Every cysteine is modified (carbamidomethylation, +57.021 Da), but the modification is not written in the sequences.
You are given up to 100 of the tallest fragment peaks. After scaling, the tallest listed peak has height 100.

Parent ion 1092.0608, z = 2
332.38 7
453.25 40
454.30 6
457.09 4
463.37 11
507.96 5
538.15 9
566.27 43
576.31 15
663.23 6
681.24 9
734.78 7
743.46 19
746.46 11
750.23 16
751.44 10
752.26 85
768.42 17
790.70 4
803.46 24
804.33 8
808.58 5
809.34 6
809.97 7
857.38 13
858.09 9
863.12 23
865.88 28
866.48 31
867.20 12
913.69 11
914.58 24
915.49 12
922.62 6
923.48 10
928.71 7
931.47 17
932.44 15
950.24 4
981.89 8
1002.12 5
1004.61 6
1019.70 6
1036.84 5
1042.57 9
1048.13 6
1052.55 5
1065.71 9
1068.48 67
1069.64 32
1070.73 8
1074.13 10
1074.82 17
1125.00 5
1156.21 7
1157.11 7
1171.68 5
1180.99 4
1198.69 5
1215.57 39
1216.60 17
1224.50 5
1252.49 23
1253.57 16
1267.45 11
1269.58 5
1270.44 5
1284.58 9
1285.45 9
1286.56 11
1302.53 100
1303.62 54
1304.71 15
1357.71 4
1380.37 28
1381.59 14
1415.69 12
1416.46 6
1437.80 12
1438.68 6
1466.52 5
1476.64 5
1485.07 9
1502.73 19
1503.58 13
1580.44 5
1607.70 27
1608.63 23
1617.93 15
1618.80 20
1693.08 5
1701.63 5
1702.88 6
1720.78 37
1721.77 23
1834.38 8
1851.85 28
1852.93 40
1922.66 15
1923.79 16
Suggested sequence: (-17.03)-QLLDLDSLSFHQGGLLMANK
Chance of being right: 0.99
PTMs: cyclisation to pyroglutamate on the N-terminus | Formula: C97H155N25O30S | Explained intensity: 59% | Cleavages seen: 14 of 19 | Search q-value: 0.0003 | Organism: Oryza sativa | Observed mass: 2182.107 Da | Residues whose order the peaks leave open: Q1-L3, G14-L15, A18-K20
Peak assignments: 453.25 = b4; 454.30 = b4 isotope; 538.15 = a5; 566.27 = b5; 576.31 = y5; 663.23 = b6-H2O; 681.24 = b6; 746.46 = y7; 750.23 = b7-H2O; 752.26 = y14++; 768.42 = b7; 803.46 = y8; 804.33 = y8 isotope; 809.34 = y15++; 865.88 = y16++; 923.48 = y17++; 931.47 = y9; 1068.48 = y10; 1069.64 = y10 isotope; 1215.57 = y11; 1216.60 = y11 isotope; 1224.50 = a11; 1252.49 = b11; 1253.57 = b11 isotope; 1284.58 = y12-H2O; 1285.45 = y12-H2O isotope; 1302.53 = y12; 1303.62 = y12 isotope; 1415.69 = y13; 1476.64 = b14-H2O; 1502.73 = y14; 1503.58 = y14 isotope; 1607.70 = b15; 1608.63 = b15 isotope; 1702.88 = b16-H2O; 1720.78 = b16; 1721.77 = b16 isotope; 1851.85 = b17

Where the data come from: The sample originates from Oryza sativa. The sample: material: undifferentiated cultured cells; extract: tryptic digest. The protein sample was treated with trypsin for digestion. Note that the instrument was LTQ Orbitrap. Fragment masses are of low resolution, good to about 0.5 m/z.